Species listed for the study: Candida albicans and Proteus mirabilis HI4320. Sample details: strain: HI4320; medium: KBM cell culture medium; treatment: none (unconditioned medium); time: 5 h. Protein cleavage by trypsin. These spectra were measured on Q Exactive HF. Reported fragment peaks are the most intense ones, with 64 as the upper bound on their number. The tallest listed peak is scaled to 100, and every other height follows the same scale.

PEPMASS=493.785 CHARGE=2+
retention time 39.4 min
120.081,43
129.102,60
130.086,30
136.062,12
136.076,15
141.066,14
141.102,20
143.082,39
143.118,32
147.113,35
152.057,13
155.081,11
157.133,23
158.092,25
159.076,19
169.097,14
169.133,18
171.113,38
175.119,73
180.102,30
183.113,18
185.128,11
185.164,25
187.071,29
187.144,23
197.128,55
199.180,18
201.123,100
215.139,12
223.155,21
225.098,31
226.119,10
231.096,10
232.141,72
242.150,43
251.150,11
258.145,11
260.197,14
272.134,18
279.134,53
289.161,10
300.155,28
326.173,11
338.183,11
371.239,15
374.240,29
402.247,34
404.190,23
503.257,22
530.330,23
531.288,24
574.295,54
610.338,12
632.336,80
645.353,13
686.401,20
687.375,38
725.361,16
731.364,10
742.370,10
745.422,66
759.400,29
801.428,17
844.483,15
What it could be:
* AAVLTEINR, 99%
Theoretical neutral mass: 985.5556 Da; Intensity explained: 24%; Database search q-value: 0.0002; Protein match: Dipeptide transport system permease protein DppC (dppC, B4EZ85); Organism: Proteus mirabilis; Observed mass: 985.555 Da; Stretches of unproven order: none
Ions assigned: {"143.08": "b2", "158.09": "y1-NH3", "175.12": "y1", "242.15": "b3", "272.13": "y2-NH3", "289.16": "y2", "402.25": "y3", "531.29": "y4", "632.34": "y5", "745.42": "y6", "844.48": "y7"}